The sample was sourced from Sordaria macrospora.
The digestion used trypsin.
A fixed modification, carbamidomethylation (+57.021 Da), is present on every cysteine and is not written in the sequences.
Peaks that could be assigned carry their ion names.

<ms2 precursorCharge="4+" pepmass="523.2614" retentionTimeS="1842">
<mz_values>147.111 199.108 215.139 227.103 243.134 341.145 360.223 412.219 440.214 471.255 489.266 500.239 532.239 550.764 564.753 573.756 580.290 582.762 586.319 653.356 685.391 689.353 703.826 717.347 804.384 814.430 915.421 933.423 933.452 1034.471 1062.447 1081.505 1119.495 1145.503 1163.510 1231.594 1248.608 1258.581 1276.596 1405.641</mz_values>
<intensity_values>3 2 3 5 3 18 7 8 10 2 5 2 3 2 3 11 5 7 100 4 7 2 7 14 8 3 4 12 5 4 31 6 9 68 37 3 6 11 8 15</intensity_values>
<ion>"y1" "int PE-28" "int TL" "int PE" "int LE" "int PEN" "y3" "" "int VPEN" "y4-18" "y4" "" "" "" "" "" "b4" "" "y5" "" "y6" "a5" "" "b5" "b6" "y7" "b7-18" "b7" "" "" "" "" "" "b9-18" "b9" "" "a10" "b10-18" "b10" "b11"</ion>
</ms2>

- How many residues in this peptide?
  Length: 17 residues.

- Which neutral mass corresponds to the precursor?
  2089.016 Da. Working: subtract the proton mass 1.00728 from the m/z, then multiply by 4.

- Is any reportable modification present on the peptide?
  Yes. To be listed: oxidation on M1.

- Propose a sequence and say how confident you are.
  M(+15.99)RYIHSEETLEVPENVK 98%